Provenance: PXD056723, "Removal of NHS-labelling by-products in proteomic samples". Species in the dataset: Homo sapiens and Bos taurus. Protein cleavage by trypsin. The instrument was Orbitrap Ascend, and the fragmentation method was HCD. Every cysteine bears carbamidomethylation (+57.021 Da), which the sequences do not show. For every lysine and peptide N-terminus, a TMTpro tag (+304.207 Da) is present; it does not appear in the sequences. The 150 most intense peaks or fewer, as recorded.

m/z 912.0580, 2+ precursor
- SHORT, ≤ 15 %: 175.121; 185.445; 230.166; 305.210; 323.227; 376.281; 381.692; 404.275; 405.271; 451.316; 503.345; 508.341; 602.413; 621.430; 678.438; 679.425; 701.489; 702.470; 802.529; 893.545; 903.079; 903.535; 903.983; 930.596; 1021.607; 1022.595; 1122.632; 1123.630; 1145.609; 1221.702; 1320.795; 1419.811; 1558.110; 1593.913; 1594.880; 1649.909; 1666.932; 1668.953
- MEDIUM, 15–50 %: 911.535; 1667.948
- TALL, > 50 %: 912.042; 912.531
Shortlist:
1. VVVVTGANTGIGK	near certain
Molecular formula: C69[13C]14H145N17[15N]4O23
Monoisotopic mass: 1822.1173 Da
Error: -8.7 ppm
Explained intensity: 21%
Backbone bonds with an ion: 10 of 12
Protein: Retinol dehydrogenase 11 (RDH11, Q8TC12)
Taxon: Homo sapiens
Measured neutral mass: 1822.101 Da
Assignments: {"305.210": "tag ion", "376.281": "a1", "404.275": "b1", "451.316": "y1", "503.345": "b2", "508.341": "y2", "602.413": "b3", "621.430": "y3", "678.438": "y4", "701.489": "b4", "802.529": "b5", "893.545": "y6", "903.079": "precursor-H2O^2", "903.535": "precursor-NH3^2", "930.596": "b7", "1021.607": "y8", "1122.632": "y9", "1123.630": "y9 iso1", "1221.702": "y10", "1320.795": "y11", "1419.811": "y12"}